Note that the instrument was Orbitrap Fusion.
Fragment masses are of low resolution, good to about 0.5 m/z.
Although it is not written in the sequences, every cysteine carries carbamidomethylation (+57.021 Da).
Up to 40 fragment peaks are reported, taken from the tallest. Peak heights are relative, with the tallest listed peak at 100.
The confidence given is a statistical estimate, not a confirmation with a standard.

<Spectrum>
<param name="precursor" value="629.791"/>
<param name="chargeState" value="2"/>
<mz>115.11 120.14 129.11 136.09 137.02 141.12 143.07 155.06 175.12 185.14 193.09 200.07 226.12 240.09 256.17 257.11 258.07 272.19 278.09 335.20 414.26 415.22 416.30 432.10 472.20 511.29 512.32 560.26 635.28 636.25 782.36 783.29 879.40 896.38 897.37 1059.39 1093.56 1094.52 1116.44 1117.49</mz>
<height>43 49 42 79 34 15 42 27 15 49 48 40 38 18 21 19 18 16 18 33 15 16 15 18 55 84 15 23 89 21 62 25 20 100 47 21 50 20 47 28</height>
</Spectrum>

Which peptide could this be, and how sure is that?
{"AAGYNFYGTER[Label:13C(6)15N(4)]": "99%"}

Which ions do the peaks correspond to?
y1+ +R[Label:13C(6)15N(4)] = 185.14; y3+ +TE = 415.22; y4+ +G = 472.20; y5+ +Y = 635.28; y6+ +F = 782.36; y7+ +N = 896.38; y8+ +Y = 1059.39; y9+ +G = 1116.44; b2+ +AA = 143.07; b3+ +G = 200.07; y7-NH3+ = 879.40; a2+ = 115.11; imm(F) = 120.14; imm(Y) = 136.09; y5+ iso1 = 636.25; y6+ iso1 = 783.29; y7+ iso1 = 897.37; y9+ iso1 = 1117.49

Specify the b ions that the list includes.
b2 and b3.

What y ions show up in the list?
y1, y3, y4, y5, y6, y7, y8 and y9.